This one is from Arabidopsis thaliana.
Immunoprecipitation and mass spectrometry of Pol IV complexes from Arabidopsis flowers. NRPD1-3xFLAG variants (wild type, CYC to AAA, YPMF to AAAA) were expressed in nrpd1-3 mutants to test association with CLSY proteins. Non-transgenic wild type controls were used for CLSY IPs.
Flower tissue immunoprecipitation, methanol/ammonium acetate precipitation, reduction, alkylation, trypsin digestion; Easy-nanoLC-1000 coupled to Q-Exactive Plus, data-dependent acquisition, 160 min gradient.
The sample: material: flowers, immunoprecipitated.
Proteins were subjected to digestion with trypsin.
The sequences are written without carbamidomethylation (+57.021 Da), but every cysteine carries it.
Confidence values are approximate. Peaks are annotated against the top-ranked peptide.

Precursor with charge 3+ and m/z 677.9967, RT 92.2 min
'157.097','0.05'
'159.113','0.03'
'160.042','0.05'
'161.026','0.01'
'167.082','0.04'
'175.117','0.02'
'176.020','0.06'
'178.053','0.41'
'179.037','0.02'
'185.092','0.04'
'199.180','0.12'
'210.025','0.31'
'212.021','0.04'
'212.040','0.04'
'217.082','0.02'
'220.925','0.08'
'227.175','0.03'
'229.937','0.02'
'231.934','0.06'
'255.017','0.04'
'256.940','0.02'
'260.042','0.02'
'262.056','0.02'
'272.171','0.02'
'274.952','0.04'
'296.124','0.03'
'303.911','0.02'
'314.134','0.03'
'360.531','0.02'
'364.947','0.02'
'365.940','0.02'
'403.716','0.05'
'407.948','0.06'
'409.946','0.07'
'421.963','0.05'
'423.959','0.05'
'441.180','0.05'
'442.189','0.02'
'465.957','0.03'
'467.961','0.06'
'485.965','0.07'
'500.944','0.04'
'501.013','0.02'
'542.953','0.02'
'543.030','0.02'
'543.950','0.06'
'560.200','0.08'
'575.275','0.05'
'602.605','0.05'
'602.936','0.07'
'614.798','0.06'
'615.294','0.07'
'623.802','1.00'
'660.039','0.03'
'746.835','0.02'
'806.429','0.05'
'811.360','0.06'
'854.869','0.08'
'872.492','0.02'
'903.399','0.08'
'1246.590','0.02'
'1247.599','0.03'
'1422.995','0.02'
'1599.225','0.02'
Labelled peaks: 175.117 [y1 +R]; 272.171 [y2 +P]; 806.429 [y7]; 403.716 [y7 2+]; 575.275 [y10 2+ +PMD]; 1246.590 [y11 +P]; 623.802 [y11 2+]; 746.835 [y13 2+ +MD]; 811.360 [y14 2+ +E]; 854.869 [y15 2+ +S]; 903.399 [y16 2+ +P]; 602.605 [y16 3+]; 227.175 [b2 +II]; 614.798 [y11-H2O 2+]; 615.294 [y11-NH3 2+]; 199.180 [a2]; 157.097 [internal PS-CO]; 167.082 [internal PS-H2O]; 185.092 [internal PS]; 217.082 [internal SE]; 296.124 [internal PSE-H2O]; 314.134 [internal PSE]; 441.180 [internal MDPP]; 560.200 [internal PSEMD]; 602.936 [y16 3+ isotope]; 1247.599 [y11 isotope]
Candidate peptides:
#1 IIPSEMDPPMDYAGSRPR (confidence 90%)
Formula: C87H138N24O28S2
Intensity explained: 53%
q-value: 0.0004
Order not shown by the fragments: M6-D7, P9-D11, Y12-R16